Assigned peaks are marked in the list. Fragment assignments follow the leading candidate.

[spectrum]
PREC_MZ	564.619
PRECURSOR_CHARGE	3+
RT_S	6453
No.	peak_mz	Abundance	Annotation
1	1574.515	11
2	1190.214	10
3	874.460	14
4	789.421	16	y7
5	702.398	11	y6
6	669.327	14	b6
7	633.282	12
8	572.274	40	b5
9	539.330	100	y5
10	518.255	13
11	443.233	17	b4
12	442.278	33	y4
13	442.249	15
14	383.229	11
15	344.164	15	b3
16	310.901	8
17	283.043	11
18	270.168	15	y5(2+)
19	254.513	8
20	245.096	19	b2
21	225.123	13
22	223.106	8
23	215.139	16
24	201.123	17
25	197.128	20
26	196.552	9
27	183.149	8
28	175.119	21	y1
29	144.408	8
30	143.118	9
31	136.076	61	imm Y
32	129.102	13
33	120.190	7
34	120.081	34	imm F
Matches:
1) PM[+15.9949]VVEPFSSYPPLGR (prob. 65%)
2) P[+15.9949]MVVEPFSSYPPLGR (prob. 30%)
Observed mass: 1690.835 Da

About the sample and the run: Organism: Sparus aurata. Recorded for this sample: material: liver; trial: overcrowding; time: 54 days. The digestion used trypsin. Note that the instrument was Q Exactive.